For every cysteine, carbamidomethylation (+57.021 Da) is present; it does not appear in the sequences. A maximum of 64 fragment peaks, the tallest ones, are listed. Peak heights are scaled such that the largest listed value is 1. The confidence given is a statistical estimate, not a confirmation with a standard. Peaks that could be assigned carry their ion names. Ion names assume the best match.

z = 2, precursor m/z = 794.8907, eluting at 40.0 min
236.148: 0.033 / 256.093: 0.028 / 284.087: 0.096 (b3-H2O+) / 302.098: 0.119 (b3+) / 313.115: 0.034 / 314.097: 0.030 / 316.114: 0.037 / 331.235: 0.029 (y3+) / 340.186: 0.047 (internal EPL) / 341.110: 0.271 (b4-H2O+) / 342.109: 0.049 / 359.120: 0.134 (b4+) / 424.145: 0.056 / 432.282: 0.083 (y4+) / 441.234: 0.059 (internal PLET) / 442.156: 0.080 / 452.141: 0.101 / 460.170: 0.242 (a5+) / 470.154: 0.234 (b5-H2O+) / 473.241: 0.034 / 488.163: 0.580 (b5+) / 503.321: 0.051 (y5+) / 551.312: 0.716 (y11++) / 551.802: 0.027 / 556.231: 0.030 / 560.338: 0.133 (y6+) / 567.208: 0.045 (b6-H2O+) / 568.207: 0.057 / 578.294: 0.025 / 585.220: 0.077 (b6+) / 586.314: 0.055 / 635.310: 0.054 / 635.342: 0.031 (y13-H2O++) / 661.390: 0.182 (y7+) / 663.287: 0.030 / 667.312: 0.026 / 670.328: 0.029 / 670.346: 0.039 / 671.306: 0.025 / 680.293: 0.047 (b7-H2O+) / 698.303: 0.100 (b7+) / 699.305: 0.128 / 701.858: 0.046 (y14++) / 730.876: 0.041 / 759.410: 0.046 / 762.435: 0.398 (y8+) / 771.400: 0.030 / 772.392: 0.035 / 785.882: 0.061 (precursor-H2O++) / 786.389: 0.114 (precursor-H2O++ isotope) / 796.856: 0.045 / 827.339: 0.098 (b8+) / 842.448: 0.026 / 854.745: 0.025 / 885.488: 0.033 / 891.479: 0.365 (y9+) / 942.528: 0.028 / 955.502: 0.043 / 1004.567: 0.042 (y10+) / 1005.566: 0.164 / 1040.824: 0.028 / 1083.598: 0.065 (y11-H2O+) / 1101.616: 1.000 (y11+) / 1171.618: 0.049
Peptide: EGDGEPLETTGATLAK, 99%
Mods: none
Monoisotopic mass: 1587.7628 Da
Share of listed intensity explained: 77%
Backbone bonds with an ion: 12 of 15
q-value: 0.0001
Precursor neutral mass: 1587.767 Da
Order not fixed by the main ion series: E1-G2, L14-K16

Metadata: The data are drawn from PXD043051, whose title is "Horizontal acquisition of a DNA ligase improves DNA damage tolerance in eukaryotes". The sample was prepared from Adineta vaga. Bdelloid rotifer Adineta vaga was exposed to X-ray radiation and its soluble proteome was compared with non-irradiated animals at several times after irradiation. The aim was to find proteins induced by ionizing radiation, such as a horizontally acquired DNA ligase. Recorded for this sample: material: whole animal soluble protein extract. Digest: trypsin. The instrument used was timsTOF Pro.